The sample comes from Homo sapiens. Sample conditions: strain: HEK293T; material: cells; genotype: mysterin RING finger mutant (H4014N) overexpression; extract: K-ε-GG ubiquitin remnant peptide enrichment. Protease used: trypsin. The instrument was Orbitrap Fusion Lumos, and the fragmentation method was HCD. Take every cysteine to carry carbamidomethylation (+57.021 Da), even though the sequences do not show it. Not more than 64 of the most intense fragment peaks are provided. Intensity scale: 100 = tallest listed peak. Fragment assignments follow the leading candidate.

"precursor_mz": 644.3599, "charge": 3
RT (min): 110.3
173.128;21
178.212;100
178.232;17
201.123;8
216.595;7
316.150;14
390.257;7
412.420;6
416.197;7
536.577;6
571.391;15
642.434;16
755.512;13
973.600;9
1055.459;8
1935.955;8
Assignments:
- 571.391: y5
- 642.434: y6
- 755.512: y7
- 201.123: b2
- 316.150: b3
- 173.128: a2
Sequence: SLDIDTAK(gg)SMLALLLGR, fairly high, 90%
Mods: a diglycine remnant of ubiquitin on K8
Share of listed intensity explained: 33%
Source protein: DCN1-like protein 5 (DCUN1D5, Q9BTE7)
Location: 156-172
Organism: Homo sapiens
Observed mass: 1930.058 Da
Order not shown by the fragments: S1-L2, I4-M10, L13-R17